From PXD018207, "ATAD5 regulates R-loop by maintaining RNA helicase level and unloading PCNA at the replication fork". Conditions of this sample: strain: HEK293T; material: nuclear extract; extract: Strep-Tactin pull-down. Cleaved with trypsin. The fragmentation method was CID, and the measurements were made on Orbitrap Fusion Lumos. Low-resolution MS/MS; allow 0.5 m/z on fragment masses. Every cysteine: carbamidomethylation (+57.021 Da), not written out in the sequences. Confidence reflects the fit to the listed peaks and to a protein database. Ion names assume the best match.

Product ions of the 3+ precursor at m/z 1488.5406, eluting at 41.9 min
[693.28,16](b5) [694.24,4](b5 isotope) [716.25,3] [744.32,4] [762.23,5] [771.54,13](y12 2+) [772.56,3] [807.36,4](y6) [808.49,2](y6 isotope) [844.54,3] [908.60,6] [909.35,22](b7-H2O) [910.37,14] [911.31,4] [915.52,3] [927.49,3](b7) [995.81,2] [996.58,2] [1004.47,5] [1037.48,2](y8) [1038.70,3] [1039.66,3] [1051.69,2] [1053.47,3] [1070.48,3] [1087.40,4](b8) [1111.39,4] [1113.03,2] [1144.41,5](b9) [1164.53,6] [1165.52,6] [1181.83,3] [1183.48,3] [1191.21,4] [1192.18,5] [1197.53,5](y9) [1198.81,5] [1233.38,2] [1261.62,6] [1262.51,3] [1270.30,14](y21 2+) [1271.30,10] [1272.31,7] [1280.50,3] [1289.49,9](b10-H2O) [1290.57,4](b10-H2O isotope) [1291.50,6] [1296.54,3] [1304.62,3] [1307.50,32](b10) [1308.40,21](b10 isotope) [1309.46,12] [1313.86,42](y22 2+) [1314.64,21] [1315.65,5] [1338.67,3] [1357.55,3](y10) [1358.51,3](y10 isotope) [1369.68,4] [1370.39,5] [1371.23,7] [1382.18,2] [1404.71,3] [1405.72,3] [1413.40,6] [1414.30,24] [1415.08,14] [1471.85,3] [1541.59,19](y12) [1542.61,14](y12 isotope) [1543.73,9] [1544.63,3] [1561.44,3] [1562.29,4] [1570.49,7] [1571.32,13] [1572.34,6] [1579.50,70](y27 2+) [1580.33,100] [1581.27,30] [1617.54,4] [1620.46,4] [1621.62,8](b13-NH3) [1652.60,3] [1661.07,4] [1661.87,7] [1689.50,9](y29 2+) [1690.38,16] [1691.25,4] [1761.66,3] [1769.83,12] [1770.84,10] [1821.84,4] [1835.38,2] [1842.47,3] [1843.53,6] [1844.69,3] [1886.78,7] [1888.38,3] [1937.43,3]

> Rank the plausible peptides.
* [Acetyl]-TCCQTSFCGYPSFSISGTCGSSCCQPSCCETSCCQPR - 0.99

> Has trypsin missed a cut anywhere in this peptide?
There are none.

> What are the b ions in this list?
b5, b7, b8, b9 and b10.